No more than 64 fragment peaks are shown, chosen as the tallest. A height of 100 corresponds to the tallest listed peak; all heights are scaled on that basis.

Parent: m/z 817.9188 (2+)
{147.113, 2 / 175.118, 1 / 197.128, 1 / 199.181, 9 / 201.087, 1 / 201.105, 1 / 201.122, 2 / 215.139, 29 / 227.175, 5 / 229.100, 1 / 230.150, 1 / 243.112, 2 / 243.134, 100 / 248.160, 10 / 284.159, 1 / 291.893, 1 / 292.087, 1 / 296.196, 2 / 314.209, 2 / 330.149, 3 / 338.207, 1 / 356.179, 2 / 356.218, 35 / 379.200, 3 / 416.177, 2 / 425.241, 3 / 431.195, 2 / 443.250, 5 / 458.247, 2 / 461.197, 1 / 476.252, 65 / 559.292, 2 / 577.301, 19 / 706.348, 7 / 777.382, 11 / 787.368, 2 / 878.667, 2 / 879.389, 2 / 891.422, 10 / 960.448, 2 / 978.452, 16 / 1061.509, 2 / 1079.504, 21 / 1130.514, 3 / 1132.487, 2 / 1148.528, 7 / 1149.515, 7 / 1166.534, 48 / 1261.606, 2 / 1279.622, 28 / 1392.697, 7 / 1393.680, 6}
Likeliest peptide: LEILSTSNAETPMTK (confidence 0.99)
Calculated monoisotopic mass: 1633.8233 Da
Precursor error: -0.1 ppm
Matched intensity: 94%
Bond coverage: 13 of 14
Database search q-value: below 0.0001
Protein's organism: Bdellovibrio bacteriovorus
Observed mass: 1633.823 Da
Residues whose order the peaks leave open: L1-E2
Interpreted peaks: y1 (147.113) | int IL-CO (199.181) | int AE (201.087) | int PM-CO (201.105) | int LS (201.122) | a2 (215.139) | int IL (227.175) | int PM (229.100) | y2-H2O (230.150) | b2 (243.134) | y2 (248.160) | int ILS-H2O (296.196) | int ILS (314.209) | int TPM (330.149) | b3-H2O (338.207) | b3 (356.218) | y3 (379.200) | int NAET (416.177) | int TPMT (431.195) | int EILS (443.250) | y4-H2O (458.247) | y4 (476.252) | y5-H2O (559.292) | y5 (577.301) | y6 (706.348) | y7 (777.382) | y8 (891.422) | y9-H2O (960.448) | y9 (978.452) | y10 (1079.504) | y11-H2O (1148.528) | y11-NH3 (1149.515) | y11 (1166.534) | y12-H2O (1261.606) | y12 (1279.622) | y13 (1392.697)

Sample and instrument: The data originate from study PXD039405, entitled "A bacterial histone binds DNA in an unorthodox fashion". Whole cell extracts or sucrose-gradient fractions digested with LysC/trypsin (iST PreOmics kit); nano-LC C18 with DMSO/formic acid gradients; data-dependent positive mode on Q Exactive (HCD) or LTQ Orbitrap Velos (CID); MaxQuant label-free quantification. Conditions of this sample: organism: Bdellovibrio bacteriovorus; material: cells; extract: whole cell extract; method: Q Exactive, HCD, 120 min gradient. Peptides were produced with trypsin as the protease. Frag. method: HCD.